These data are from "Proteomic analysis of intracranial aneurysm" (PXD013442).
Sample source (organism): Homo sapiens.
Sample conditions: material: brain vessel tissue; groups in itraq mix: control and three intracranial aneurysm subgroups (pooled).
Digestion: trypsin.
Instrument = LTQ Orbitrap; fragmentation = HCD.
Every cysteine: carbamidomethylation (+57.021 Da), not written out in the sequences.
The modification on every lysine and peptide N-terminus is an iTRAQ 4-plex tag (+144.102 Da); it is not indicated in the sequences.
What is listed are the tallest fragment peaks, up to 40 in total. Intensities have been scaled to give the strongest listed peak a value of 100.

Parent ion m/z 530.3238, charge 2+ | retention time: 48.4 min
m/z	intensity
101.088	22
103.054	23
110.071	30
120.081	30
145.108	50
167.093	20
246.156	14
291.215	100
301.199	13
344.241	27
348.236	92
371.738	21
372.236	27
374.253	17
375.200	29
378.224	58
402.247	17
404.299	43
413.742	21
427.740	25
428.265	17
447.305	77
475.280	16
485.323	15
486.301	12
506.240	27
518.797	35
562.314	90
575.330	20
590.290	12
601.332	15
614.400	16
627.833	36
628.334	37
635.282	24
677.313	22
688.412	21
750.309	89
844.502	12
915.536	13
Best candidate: AGVIFPVGR
P(correct): 90%
Molecular formula: C47[13C]3H82N13[15N]O11
Explained intensity: 17%
Bond coverage: 4 of 8
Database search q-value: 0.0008
Identified fragments: immonium F 120.081 | intact tag 145.108 | a3 344.241 | b3 372.236 | y4 428.265 | b4 485.323 | y5 575.330 | y6 688.412 | y8 844.502